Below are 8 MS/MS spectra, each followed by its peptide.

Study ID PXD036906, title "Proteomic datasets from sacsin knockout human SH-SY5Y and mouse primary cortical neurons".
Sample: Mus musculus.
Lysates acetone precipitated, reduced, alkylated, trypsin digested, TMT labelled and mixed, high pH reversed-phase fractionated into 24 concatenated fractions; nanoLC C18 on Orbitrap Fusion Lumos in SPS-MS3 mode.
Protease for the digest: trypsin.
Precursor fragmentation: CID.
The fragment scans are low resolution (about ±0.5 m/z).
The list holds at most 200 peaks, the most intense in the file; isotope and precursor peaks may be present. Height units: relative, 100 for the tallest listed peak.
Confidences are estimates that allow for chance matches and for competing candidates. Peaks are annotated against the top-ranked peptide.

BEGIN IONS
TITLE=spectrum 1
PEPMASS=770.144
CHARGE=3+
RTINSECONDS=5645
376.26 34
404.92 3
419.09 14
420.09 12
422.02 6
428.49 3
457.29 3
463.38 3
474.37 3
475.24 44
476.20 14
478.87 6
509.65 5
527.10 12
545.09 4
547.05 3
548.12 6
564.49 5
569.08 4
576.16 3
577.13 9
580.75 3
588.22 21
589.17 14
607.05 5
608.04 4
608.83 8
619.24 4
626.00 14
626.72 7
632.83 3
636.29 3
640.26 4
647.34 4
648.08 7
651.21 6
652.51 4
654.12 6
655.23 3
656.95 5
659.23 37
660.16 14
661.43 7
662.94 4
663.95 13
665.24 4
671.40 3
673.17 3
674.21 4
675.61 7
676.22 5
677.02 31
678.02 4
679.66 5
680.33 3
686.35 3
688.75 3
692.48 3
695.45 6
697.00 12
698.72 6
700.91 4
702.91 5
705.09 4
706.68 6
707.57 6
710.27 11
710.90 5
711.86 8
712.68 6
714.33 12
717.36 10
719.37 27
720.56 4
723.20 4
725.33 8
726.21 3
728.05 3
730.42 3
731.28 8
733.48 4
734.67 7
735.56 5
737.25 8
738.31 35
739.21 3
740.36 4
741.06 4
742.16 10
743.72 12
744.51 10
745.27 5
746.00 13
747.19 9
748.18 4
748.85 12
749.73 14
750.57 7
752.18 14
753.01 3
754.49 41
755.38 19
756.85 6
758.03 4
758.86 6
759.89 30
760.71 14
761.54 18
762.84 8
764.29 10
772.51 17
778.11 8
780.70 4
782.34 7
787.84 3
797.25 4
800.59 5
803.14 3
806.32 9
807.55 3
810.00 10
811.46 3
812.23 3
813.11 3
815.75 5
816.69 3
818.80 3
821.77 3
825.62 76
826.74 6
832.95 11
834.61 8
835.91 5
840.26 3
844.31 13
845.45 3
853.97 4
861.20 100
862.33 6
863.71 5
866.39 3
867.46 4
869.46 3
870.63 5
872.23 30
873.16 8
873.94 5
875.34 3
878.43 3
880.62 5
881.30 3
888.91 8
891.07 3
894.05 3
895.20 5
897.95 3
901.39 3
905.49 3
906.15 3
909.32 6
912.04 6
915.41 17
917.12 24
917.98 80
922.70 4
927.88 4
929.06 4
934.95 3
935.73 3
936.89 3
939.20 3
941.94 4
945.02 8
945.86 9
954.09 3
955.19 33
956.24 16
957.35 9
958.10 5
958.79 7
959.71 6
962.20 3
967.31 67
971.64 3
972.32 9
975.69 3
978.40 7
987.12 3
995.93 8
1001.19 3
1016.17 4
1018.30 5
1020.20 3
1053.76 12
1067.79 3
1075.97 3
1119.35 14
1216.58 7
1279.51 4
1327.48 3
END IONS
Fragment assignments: {"376.26": "y1 +K[TMT6plex]", "475.24": "y2 +V", "588.22": "y3 +L", "659.23": "y4 +A", "772.51": "y5 +L", "677.02": "y11++", "527.10": "b7++", "719.37": "b11++", "825.62": "b13++ +VL", "861.20": "b14++ +A", "917.98": "b15++ +L", "967.31": "b16++ +V", "754.49": "y5-H2O", "759.89": "b12-H2O++", "764.29": "prec-H2O+++", "476.20": "y2 iso1", "660.16": "y4 iso1", "755.38": "y5-H2O iso1"}
Peptide matches:
- [TMT6plex]-RPSSWLPPTVSVLALVK[TMT6plex]	0.99
Matched intensity: 37%; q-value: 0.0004; Observed mass: 2307.410 Da

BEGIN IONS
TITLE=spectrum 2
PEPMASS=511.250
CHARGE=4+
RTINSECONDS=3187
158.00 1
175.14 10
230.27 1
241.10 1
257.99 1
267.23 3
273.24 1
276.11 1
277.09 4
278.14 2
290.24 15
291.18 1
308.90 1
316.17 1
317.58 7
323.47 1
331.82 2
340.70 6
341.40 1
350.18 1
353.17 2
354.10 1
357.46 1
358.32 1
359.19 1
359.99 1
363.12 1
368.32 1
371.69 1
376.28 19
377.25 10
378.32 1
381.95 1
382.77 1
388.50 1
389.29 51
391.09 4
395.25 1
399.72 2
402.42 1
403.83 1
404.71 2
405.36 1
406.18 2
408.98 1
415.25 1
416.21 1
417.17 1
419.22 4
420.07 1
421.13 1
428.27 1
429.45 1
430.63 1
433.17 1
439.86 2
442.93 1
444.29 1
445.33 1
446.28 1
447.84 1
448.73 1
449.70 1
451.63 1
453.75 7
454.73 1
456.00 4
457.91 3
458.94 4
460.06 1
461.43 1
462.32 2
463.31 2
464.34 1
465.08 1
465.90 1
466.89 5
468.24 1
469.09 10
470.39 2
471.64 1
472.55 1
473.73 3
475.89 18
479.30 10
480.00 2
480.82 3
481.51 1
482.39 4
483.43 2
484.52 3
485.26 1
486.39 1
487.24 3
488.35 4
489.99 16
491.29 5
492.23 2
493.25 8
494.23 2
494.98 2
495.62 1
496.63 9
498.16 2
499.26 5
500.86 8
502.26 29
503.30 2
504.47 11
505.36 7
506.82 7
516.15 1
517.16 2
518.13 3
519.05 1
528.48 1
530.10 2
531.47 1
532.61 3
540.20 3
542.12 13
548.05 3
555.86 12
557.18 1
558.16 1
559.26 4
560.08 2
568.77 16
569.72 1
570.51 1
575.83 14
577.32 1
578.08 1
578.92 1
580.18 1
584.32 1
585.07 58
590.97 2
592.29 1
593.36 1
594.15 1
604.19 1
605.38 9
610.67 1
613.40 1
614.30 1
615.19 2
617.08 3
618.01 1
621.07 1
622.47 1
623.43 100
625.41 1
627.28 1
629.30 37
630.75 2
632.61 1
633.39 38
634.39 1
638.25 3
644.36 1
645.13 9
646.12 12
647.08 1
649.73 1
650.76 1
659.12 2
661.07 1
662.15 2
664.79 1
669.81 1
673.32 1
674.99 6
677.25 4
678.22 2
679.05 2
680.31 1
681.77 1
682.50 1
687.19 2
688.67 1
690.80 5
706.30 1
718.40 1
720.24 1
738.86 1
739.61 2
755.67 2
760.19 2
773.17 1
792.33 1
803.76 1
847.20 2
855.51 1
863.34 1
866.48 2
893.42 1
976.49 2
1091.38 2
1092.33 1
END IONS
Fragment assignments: {"175.14": "y1 +R", "290.24": "y2 +D", "419.22": "y3 +E", "677.25": "y5 +EE", "466.89": "y7++ +VR", "540.20": "y8++ +F", "568.77": "y9++ +G", "633.39": "y10++ +E", "690.80": "y11++ +D", "389.29": "b4++", "555.86": "b7++ +EGF", "605.38": "b8++ +V", "542.12": "b11+++ +REE", "585.07": "b12+++ +E", "623.43": "b13+++ +D", "420.07": "y3 iso1", "678.22": "y5 iso1"}
Peptide matches:
- [TMT6plex]-FREDEGFVREEEDR	0.99
Matched intensity: 41%; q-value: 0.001; Observed mass: 2040.971 Da

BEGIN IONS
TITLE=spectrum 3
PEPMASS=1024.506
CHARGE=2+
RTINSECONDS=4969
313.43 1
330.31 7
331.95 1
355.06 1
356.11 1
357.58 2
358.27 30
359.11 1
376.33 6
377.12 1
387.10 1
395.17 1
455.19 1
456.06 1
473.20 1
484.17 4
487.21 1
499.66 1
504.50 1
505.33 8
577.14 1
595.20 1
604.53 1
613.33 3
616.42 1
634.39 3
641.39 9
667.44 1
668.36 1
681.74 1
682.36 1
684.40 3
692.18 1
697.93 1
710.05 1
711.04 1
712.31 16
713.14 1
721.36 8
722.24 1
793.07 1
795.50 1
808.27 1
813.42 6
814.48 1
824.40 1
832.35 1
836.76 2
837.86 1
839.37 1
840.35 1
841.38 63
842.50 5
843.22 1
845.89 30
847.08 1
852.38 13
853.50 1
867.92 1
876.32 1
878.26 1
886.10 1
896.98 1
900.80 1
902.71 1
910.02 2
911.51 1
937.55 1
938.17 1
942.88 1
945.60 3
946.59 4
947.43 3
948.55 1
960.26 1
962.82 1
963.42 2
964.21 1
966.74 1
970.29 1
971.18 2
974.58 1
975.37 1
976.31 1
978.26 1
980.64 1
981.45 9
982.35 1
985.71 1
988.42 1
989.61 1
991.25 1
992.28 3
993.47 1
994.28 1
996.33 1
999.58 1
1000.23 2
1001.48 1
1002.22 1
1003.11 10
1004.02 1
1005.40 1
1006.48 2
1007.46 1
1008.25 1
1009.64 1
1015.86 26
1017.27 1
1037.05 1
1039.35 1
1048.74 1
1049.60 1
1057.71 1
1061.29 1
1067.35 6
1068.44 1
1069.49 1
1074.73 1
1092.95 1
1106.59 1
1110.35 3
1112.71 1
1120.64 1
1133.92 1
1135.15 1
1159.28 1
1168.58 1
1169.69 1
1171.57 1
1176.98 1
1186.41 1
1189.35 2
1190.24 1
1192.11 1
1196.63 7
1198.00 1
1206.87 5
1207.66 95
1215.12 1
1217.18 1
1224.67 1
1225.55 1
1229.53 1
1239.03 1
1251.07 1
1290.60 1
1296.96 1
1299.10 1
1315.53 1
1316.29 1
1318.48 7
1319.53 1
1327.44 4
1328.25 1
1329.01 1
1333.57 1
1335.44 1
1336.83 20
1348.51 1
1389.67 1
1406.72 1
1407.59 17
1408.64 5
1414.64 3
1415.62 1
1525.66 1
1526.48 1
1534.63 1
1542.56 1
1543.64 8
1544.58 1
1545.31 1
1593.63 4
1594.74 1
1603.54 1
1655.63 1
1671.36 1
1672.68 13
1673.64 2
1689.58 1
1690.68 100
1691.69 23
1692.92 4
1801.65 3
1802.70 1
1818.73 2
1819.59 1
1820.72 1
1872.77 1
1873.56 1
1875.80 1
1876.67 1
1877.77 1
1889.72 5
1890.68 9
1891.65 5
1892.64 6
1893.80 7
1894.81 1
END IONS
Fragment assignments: {"376.33": "y1 +K[TMT6plex]", "505.33": "y2 +E", "634.39": "y3 +E", "721.36": "y4 +S", "852.38": "y5 +M", "981.45": "y6 +E", "1110.35": "y7 +E", "1207.66": "y8 +P", "1407.59": "y10 +AE", "1593.63": "y11 +W", "1690.68": "y12 +P", "845.89": "y12++", "641.39": "b3 +[TMT6plex]-QPW", "712.31": "b4 +A", "841.38": "b5 +E", "1196.63": "b8 +PEE", "1327.44": "b9 +M", "1414.64": "b10 +S", "1543.64": "b11 +E", "1672.68": "b12 +E", "963.42": "y6-H2O", "1318.48": "y9-H2O", "330.31": "a1", "613.33": "a3", "684.40": "a4", "813.42": "a5", "358.27": "b1 or y1-H2O", "713.14": "b4 iso1", "722.24": "y4 iso1", "842.50": "b5 iso1", "853.50": "y5 iso1", "982.35": "y6 iso1", "1319.53": "y9-H2O iso1", "1328.25": "b9 iso1", "1408.64": "y10 iso1", "1415.62": "b10 iso1", "1544.58": "b11 iso1", "1594.74": "y11 iso1", "1691.69": "y12 iso1"}
Peptide matches:
- [TMT6plex]-QPWAEPEEMSEEK[TMT6plex]	0.99
Matched intensity: 69%; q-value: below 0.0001; Observed mass: 2046.997 Da

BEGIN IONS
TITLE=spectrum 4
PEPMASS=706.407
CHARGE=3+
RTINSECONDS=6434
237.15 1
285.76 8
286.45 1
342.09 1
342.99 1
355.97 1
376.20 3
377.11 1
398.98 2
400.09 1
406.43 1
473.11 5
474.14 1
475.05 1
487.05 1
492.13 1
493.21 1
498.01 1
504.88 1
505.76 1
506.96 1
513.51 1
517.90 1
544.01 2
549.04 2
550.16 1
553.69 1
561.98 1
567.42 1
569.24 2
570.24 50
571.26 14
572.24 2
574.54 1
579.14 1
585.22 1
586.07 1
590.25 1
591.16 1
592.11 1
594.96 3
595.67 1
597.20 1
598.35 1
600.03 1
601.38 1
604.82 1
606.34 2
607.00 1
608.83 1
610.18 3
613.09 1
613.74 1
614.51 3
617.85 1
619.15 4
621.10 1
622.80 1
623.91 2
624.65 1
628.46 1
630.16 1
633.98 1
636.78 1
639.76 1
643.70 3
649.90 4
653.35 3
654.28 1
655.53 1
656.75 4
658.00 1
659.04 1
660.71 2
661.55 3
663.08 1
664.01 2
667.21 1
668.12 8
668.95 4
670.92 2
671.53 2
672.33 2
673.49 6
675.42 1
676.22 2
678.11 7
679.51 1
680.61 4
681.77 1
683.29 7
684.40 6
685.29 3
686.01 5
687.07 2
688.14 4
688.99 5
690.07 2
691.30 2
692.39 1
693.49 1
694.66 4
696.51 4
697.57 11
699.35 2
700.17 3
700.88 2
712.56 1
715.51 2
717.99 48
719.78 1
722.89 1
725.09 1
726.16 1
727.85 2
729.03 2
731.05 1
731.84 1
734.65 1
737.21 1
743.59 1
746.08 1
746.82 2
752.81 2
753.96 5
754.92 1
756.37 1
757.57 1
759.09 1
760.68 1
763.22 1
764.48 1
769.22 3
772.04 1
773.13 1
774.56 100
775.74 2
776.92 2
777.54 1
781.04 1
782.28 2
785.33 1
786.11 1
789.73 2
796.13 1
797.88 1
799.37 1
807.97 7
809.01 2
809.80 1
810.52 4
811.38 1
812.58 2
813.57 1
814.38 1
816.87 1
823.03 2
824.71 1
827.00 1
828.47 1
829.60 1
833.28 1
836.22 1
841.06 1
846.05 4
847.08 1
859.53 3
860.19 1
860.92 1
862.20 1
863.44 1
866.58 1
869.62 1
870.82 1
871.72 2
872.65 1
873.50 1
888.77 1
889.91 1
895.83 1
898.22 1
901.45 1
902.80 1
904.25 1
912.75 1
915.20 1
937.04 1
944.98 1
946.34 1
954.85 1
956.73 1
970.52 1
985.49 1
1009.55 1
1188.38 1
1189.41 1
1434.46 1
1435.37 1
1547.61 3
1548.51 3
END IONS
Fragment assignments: {"376.20": "y1 +K[TMT6plex]", "473.11": "y2 +P", "570.24": "y3 +P", "285.76": "y3++", "683.29": "y4 +L", "668.12": "b9++", "717.99": "b10++ +V", "1547.61": "b11 +L", "774.56": "b11++", "377.11": "y1 iso1", "474.14": "y2 iso1", "571.26": "y3 iso1", "1548.51": "b11 iso1"}
Peptide matches:
- [TMT6plex]-VYTGFLDYFVLPPK[TMT6plex]	0.99
Matched intensity: 45%; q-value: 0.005; Observed mass: 2116.199 Da

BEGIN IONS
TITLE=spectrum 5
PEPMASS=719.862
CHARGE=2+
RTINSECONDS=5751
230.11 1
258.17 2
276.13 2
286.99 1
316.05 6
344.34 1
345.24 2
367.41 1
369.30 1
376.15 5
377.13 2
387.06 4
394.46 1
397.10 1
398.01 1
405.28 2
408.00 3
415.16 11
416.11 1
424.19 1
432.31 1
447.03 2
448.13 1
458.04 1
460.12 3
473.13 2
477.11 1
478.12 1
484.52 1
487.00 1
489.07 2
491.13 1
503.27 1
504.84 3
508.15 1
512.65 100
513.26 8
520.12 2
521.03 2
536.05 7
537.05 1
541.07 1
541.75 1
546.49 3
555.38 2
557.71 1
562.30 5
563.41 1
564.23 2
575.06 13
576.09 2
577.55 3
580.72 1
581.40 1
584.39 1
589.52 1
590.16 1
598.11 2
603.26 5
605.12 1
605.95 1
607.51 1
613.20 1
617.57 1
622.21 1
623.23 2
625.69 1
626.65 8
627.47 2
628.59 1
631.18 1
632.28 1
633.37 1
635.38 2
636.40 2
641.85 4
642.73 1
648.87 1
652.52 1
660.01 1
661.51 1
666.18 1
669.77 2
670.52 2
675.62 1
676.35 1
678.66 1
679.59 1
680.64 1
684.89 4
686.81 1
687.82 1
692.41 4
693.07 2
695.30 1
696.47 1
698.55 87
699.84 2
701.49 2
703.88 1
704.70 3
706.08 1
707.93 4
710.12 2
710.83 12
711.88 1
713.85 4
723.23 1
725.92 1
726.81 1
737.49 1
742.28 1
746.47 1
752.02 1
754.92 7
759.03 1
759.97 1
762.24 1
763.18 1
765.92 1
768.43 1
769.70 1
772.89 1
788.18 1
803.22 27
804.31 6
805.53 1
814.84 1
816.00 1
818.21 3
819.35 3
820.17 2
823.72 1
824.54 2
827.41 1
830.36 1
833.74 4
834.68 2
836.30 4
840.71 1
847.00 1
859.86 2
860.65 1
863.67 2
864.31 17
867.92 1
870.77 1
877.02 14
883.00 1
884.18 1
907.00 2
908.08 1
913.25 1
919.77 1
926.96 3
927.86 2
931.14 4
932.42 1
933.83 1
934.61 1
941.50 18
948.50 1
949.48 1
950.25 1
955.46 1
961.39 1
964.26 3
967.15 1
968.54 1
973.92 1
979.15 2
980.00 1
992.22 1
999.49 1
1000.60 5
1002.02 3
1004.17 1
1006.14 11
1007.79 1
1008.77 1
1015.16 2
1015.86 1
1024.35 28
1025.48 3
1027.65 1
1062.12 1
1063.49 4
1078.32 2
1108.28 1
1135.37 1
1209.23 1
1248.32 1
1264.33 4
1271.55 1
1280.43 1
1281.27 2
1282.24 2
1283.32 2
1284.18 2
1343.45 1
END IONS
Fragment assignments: {"864.31": "y7", "979.15": "y8 +D", "460.12": "b2 +[TMT6plex]-TE", "575.06": "b3 +D", "818.21": "b5 +GW", "931.14": "b6 +I", "1264.33": "b9 +FGE", "603.26": "y5-H2O", "710.83": "prec-H2O++", "576.09": "b3 iso1", "980.00": "y8 iso1"}
Peptide matches:
- [TMT6plex]-TEDGWIFGER	0.90
Matched intensity: 10%; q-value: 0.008; Observed mass: 1437.709 Da

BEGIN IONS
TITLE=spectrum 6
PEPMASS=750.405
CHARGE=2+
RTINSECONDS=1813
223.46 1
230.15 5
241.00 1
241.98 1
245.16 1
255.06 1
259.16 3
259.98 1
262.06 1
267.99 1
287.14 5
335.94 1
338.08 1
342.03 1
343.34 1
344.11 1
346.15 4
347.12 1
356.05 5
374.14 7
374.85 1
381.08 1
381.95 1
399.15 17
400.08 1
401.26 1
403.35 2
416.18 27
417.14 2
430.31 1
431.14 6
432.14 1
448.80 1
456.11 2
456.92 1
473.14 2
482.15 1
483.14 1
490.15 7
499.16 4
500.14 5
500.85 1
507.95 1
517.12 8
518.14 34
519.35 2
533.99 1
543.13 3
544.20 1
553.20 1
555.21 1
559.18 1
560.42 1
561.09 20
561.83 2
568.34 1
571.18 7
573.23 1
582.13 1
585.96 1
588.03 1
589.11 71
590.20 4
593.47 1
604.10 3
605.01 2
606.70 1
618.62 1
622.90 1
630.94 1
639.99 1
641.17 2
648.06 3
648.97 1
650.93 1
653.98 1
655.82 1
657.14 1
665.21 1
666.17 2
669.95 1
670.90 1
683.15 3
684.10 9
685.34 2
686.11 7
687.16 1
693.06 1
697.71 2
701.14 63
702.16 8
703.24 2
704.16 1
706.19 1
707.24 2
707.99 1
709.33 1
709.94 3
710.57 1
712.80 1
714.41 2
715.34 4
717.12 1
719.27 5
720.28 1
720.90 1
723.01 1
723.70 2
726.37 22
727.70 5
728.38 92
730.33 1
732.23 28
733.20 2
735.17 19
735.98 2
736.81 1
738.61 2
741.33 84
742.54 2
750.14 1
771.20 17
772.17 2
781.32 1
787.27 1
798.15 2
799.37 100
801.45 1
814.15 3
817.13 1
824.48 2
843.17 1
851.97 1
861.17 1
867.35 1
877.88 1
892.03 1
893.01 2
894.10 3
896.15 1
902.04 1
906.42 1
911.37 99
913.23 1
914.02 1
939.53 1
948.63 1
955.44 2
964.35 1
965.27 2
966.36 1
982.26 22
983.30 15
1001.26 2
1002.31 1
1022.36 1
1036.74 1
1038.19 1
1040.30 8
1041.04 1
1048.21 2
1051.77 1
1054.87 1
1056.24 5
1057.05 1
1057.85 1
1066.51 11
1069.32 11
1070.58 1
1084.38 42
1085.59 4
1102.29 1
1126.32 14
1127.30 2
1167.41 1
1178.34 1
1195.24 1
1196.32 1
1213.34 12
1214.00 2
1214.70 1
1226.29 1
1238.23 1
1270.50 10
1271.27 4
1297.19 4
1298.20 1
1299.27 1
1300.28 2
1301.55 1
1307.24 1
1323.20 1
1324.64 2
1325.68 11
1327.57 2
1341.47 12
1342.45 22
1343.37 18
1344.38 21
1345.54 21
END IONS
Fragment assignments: {"416.18": "y4", "517.12": "y5 +T", "604.10": "y6 +S", "701.14": "y7 +P", "814.15": "y8 +L", "911.37": "y9 +P", "982.26": "y10 +A", "1069.32": "y11 +S", "1126.32": "y12 +G", "1213.34": "y13 +S", "287.14": "b1 +[TMT6plex]-G", "374.14": "b2 +S", "431.14": "b3 +G", "518.14": "b4 +S", "589.11": "b5 +A", "686.11": "b6 +P", "799.37": "b7 +L", "1084.38": "b10 +PST", "1325.68": "b13 +PGS", "499.16": "y5-H2O", "683.15": "y7-H2O", "684.10": "y7-NH3", "356.05": "b2-H2O", "571.18": "b5-H2O", "1066.51": "b10-H2O", "346.15": "a2", "490.15": "a4", "561.09": "a5", "771.20": "a7", "955.44": "a9", "741.33": "prec-H2O++", "417.14": "y4 iso1", "432.14": "b3 iso1", "590.20": "b5 iso1", "687.16": "b6 iso1", "702.16": "y7 iso1", "1127.30": "y12 iso1"}
Peptide matches:
- [TMT6plex]-GSGSAPLPSTPGSR	0.99
Matched intensity: 59%; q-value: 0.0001; Observed mass: 1498.795 Da

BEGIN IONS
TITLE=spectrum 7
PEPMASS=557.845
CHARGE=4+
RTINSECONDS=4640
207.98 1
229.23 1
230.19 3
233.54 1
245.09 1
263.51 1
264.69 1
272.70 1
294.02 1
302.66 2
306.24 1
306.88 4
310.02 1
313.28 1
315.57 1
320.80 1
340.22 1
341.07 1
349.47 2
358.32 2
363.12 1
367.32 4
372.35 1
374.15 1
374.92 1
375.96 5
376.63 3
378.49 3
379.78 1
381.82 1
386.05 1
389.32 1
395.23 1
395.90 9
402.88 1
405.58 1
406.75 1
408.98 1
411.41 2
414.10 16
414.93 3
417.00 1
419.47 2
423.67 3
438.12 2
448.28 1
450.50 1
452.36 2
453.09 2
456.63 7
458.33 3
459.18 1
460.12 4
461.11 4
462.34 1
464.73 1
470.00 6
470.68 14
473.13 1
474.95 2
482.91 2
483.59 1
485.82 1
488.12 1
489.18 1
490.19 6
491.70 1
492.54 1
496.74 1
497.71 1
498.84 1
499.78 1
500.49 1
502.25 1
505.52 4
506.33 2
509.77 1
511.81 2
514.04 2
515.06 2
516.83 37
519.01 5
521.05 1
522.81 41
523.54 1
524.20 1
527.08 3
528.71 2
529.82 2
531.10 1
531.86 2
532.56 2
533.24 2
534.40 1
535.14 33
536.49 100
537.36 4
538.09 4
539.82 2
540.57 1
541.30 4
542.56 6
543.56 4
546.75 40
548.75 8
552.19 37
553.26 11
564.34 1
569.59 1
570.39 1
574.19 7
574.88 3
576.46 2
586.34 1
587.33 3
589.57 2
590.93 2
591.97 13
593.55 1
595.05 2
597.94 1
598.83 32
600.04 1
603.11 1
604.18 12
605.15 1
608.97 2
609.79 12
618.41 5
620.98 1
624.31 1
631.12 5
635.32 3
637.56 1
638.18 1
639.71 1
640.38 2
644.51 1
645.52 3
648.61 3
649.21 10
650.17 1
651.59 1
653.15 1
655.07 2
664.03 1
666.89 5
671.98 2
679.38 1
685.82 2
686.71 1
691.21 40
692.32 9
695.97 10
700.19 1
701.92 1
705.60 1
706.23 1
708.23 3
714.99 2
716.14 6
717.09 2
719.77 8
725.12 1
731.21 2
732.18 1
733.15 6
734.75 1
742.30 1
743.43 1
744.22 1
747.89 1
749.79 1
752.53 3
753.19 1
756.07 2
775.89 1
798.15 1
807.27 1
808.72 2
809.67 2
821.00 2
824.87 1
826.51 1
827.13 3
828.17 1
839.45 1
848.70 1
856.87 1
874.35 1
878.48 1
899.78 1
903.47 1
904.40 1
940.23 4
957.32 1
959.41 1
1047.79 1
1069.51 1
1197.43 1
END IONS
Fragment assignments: {"395.90": "y3++ +GK[TMT6plex]K[TMT6plex]", "516.83": "y5++ +LE", "609.79": "y7++ +AD", "645.52": "y8++ +A", "695.97": "y9++ +T", "752.53": "y10++ +L", "470.68": "b6++", "541.30": "b8++ +AA", "598.83": "b9++ +D"}
Peptide matches:
- [TMT6plex]-RPELLTAADLEGK[TMT6plex]K[TMT6plex]	0.99
Matched intensity: 15%; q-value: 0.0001; Observed mass: 2227.351 Da

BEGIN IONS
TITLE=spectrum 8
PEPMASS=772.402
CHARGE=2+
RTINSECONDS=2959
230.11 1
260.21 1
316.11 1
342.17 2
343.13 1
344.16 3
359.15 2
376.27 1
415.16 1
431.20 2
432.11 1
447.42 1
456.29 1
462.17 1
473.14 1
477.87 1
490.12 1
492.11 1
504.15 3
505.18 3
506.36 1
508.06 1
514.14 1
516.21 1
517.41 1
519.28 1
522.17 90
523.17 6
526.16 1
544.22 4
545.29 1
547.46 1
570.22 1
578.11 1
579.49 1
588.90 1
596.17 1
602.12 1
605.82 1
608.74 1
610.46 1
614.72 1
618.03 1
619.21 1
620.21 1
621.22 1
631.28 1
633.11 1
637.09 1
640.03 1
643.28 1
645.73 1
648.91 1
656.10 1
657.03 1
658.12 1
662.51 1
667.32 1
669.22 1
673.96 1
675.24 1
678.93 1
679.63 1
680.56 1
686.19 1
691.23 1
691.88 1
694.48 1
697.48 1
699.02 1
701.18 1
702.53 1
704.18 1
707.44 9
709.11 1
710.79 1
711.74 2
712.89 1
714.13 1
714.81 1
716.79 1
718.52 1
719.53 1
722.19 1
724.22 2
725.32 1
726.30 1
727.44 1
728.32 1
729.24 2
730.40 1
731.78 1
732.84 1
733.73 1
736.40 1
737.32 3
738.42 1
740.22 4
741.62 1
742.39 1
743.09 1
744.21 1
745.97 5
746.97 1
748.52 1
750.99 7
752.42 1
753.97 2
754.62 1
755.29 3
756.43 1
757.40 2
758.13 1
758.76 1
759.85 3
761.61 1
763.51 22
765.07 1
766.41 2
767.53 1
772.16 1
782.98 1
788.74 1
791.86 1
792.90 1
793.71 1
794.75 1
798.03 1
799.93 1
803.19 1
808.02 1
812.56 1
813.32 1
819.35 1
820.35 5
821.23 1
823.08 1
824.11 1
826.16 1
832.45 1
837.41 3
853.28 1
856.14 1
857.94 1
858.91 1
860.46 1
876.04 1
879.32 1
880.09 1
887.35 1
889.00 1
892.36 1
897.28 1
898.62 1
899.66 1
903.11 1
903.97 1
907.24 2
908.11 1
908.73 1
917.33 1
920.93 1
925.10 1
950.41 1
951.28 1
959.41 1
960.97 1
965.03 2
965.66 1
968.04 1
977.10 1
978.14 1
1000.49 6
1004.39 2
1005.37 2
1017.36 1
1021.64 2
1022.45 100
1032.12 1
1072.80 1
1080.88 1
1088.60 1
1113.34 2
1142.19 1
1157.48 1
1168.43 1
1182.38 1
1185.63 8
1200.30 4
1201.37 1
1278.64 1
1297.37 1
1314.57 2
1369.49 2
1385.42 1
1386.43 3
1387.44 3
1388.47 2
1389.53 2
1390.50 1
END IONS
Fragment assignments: {"522.17": "y4", "724.22": "y6 +SD", "837.41": "y7 +L", "1000.49": "y8 +Y", "344.16": "b1 +[TMT6plex]-N", "544.22": "b3 +SL", "707.44": "b4 +Y", "907.24": "b6 +LS", "1022.45": "b7 +D", "1185.63": "b8 +Y", "504.15": "y4-H2O", "505.18": "y4-NH3", "1004.39": "b7-H2O", "763.51": "prec-H2O++", "506.36": "y4-NH3 iso1", "523.17": "y4 iso1", "545.29": "b3 iso1", "725.32": "y6 iso1", "908.11": "b6 iso1", "1005.37": "b7-H2O iso1"}
Peptide matches:
- [TMT6plex]-NSLYLSDYPSR	0.99
Matched intensity: 63%; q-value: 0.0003; Observed mass: 1542.789 Da